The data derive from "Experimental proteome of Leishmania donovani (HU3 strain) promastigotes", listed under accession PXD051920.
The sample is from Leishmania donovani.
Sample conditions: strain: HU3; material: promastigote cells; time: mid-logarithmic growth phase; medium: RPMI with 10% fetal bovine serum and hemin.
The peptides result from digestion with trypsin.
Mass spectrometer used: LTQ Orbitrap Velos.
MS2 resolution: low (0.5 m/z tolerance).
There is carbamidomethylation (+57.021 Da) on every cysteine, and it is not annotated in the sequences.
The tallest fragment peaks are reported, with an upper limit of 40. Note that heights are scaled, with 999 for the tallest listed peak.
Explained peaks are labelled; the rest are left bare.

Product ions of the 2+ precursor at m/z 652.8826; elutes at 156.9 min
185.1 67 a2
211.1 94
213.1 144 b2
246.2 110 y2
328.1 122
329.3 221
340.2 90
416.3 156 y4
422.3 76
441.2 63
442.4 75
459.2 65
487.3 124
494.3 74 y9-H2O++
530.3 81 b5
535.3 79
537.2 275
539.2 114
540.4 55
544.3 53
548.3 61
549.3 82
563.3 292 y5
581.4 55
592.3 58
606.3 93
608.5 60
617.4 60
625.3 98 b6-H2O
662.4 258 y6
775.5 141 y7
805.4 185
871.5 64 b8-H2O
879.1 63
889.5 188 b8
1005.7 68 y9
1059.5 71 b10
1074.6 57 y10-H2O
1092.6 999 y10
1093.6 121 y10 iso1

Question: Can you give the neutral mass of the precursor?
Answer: Applying (m/z − 1.00728) × 2 yields 1303.751 Da.

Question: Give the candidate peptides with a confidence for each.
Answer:
  LVSDDIVFGIVK (firm)

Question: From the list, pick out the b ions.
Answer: b2, b5, b8 and b10.

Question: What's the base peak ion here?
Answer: The peak at m/z 1092.6 comes from y10, that is, the last 10 residues (SDDIVFGIVK), charge 1+.

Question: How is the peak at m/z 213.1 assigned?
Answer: You are looking at b2 at m/z 213.1, which corresponds to the first 2 residues (LV), charge 1+.

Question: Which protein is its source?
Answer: Adenylate kinase family protein (CGC20_2495, A0A504XRV1), residues 58 to 69 (other genes whose proteins hold it: 1).